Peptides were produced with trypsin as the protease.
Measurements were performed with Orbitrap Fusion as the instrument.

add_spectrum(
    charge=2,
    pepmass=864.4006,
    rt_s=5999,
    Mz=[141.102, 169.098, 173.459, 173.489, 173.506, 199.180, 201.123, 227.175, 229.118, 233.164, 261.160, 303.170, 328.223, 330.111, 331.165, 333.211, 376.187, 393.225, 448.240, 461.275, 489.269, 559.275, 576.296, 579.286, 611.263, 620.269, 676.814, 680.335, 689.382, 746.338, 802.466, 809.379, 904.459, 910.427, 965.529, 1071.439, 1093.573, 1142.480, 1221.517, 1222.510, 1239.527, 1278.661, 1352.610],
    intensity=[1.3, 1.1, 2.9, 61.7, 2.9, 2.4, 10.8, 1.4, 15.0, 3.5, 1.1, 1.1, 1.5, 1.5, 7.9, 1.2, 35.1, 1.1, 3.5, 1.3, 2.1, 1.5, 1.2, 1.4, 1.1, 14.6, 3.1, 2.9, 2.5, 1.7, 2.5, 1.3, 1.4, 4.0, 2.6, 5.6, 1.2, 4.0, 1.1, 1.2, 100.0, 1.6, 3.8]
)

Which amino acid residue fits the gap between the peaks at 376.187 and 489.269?
Delta = 113.082; match: leucine or isoleucine (L/I) (residue mass 113.084).

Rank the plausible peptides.
DLFIPAC[Carboxymethyl]TETGEFAR
Conf.: high

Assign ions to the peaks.
393.225	y3+
579.286	y5+
680.335	y6+
809.379	y7+
910.427	y8+
1071.439	y9+
1142.480	y10+
1239.527	y11+
620.269	y11++
1352.610	y12+
676.814	y12++
229.118	b2+
376.187	b3+
489.269	b4+
1221.517	y11-H2O+
1222.510	y11-NH3+
611.263	y11-H2O++
201.123	a2+
461.275	a4+
141.102	int. PA-CO
169.098	int. PA
233.164	int. LF-CO
261.160	int. LF
330.111	int. PAC[Carboxymethyl]

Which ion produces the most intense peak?
That's y11+ at m/z 1239.527, in other words the last 11 residues (PACTETGEFAR), charge 1+.

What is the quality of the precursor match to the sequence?
The calculated m/z comes out at 864.4009, for an error of -0.3 ppm.